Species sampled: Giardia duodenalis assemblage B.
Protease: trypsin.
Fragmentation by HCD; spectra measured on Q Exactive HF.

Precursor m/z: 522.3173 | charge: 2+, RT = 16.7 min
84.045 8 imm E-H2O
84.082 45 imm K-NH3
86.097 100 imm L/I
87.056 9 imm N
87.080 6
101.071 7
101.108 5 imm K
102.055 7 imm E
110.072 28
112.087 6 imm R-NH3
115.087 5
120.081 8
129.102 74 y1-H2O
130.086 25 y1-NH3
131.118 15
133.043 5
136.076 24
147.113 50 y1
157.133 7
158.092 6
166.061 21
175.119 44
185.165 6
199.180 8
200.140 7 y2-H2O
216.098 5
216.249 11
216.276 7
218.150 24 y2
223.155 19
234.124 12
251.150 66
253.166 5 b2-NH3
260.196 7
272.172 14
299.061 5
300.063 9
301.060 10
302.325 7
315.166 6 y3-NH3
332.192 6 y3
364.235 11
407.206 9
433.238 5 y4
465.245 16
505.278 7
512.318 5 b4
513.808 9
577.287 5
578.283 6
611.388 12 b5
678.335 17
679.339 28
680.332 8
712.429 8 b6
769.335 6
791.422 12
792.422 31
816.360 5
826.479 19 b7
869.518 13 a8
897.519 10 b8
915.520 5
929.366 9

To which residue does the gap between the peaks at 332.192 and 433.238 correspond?
Delta = 101.046; match: threonine (T) (residue mass 101.048).

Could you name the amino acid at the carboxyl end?
That is lysine (K).

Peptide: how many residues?
Number of residues: 9.

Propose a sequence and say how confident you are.
LRELVTNAK (90%)

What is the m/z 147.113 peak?
Ion: y1. m/z: 147.113. Corresponds to the last residue (K), charge 1+.

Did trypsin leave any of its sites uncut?
1; cleavage was missed after R2.

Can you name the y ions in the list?
y1, y2, y3 and y4.